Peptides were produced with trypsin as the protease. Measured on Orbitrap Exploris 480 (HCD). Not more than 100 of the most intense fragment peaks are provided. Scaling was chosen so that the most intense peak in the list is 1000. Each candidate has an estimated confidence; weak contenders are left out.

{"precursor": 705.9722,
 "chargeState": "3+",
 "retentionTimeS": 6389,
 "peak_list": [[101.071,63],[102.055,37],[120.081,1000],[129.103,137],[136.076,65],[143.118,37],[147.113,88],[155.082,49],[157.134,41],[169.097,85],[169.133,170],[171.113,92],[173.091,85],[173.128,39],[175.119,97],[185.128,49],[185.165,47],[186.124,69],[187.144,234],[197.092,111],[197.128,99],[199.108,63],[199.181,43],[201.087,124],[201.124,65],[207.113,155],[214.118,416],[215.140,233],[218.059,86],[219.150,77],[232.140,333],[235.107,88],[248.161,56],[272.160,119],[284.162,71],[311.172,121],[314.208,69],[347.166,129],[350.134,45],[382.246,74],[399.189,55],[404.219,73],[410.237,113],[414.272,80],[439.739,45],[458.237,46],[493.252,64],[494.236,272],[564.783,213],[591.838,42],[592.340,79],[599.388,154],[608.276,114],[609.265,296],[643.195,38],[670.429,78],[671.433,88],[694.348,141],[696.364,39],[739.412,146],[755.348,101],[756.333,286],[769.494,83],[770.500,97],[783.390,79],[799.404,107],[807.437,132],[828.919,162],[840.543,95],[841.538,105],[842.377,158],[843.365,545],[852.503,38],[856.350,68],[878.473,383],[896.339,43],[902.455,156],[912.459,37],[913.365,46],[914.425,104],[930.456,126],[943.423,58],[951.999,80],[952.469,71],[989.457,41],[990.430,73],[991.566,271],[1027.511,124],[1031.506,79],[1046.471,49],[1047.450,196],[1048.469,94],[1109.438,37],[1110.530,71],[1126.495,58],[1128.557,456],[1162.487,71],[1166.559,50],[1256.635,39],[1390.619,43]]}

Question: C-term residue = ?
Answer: That is arginine (R).

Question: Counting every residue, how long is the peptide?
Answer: Residues: 19.

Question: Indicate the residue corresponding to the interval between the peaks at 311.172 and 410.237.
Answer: The gap equals 99.065 and corresponds to valine (V), which has a residue mass of 99.068.

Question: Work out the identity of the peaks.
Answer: y1 +R (175.119); y2 +G (232.140); y3 +N(deam) (347.166); y4 +F (494.236); y5 +D (609.265); y6 +F (756.333); y7 +S (843.365); y8 +F (990.430); y9 +G (1047.450); y10 +D (1162.487); b2 +VN (214.118); b3 +P (311.172); b4 +V (410.237); b11 (1126.495); b2-NH3 (197.092); b11-NH3 (1109.438); a2 (186.124); a4 (382.246); int PVS (284.162); int SFD (350.134); int PVSD (399.189); immonium F (120.081)

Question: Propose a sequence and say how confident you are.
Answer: VNPVSDNNNDGFSFDFN(deam)GR, 99%

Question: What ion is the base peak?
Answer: Identity of m/z 120.081: immonium F - the immonium ion of phenylalanine.

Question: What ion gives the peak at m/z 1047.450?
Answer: The ion observed at m/z 1047.450 is y9. It represents the last 9 residues (GFSFDFNGR), charge 1+.

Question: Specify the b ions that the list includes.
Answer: b2, b3, b4 and b11.